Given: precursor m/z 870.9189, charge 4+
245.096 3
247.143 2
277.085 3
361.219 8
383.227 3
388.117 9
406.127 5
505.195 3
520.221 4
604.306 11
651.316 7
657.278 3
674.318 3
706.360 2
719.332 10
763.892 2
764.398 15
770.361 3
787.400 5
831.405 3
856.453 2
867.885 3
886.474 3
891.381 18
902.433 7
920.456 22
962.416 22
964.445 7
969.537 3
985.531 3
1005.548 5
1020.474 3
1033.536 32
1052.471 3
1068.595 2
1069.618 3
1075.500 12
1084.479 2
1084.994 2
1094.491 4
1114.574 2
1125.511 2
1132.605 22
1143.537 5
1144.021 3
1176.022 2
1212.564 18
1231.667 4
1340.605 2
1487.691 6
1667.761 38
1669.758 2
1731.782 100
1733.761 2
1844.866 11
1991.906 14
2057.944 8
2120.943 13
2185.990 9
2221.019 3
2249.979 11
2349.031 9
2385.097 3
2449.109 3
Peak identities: 361.22 -> y3, 604.31 -> y5, 719.33 -> y6, 891.38 -> y8, 962.42 -> y9, 1075.50 -> y10, 1212.56 -> y11, 1340.61 -> y12, 1487.69 -> y13, 1991.91 -> y17, 2120.94 -> y18, 2249.98 -> y19, 2349.03 -> y20, 247.14 -> b2, 651.32 -> b5, 920.46 -> b8, 1033.54 -> b9, 1132.61 -> b10, 1231.67 -> b11, 1052.47 -> y18-NH3++, 831.41 -> b7-H2O, 856.45 -> b8-CH4SO, 902.43 -> b8-H2O, 969.54 -> b9-CH4SO, 1005.55 -> a9, 245.10 -> internal M(ox)P, 277.09 -> internal EM(ox), 383.23 -> internal PTAI
Leading candidate: FVKEM(ox)PTAIVVEEM(diox)IPMFQHLAGDDQDSVR
Match confidence: tentative
Close rivals: FVKEM(ox)PTAIVVEEMIPM(diox)FQHLAGDDQDSVR, tentative
Organism: Sordaria macrospora
Precursor neutral mass: 3479.646 Da

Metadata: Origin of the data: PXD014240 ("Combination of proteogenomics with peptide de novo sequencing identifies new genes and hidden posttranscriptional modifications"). The sample was taken from Sordaria macrospora. Recorded for this sample: strain: R19027 (wild type); genotype: wild type; genome: PRJNA391581; material: mycelium; time: 7 days; medium: BMM liquid medium; method: trypsin digestion, pH 8. Proteins were digested with trypsin.